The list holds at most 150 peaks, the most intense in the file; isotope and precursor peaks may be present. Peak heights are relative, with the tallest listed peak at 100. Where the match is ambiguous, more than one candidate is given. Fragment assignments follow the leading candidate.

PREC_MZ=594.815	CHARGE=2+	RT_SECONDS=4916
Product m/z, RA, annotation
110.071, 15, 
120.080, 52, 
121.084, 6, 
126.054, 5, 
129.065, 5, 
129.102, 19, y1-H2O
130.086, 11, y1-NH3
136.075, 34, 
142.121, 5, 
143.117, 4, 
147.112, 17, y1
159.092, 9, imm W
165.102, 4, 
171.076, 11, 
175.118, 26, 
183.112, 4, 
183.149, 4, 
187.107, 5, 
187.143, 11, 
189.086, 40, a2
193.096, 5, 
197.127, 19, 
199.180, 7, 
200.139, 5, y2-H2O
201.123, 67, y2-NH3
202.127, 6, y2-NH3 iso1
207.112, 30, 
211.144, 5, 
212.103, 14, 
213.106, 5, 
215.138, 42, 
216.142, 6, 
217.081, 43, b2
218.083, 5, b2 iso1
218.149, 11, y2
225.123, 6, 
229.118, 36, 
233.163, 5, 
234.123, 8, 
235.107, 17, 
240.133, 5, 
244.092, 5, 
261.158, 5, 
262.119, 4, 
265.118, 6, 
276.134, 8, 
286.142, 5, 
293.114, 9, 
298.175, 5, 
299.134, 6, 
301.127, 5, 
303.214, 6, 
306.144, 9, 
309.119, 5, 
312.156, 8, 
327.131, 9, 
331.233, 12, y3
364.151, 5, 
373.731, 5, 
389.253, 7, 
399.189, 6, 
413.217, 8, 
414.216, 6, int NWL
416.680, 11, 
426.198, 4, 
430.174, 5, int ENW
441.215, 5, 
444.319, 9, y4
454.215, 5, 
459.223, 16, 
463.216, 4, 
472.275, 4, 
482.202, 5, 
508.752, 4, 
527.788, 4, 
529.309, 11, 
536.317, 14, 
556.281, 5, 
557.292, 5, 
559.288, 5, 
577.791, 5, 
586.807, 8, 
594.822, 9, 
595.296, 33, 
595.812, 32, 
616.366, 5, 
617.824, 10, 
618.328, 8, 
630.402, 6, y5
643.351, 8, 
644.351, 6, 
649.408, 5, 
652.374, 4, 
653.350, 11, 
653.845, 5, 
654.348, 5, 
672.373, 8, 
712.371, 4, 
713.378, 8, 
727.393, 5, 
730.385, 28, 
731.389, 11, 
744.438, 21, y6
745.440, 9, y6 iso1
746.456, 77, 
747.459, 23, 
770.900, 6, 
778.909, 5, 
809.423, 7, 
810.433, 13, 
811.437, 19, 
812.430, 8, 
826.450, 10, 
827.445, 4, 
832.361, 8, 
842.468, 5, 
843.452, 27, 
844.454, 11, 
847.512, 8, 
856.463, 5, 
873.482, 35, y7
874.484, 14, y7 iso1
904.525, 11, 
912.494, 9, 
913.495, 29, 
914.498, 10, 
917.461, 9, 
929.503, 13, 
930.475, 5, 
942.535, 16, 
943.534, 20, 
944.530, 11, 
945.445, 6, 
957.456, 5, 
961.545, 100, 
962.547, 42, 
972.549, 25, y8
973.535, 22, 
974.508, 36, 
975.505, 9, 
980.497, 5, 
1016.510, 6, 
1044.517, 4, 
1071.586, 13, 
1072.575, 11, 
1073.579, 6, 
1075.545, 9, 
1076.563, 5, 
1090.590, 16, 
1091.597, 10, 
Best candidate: SEVENWLLAK (prob. 0.99)
Molecular formula: C54H85N13O17
Calculated monoisotopic mass: 1187.6186 Da
Backbone bonds with an ion: 8 of 9
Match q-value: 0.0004
Species: Homo sapiens
Neutral mass: 1187.615 Da
Order not shown by the fragments: S1-E2

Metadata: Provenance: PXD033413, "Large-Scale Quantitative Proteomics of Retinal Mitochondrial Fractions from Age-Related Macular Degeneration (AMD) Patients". The sample was obtained from Homo sapiens. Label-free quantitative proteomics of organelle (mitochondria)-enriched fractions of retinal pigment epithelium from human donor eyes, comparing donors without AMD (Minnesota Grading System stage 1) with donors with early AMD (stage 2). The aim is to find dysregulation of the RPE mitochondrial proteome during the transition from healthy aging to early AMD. The sample: material: retinal pigment epithelium, organelle-enriched fraction; clinical group: early AMD (Minnesota Grading System stage 2). Cleaved with trypsin. The instrument used was Orbitrap Fusion Lumos.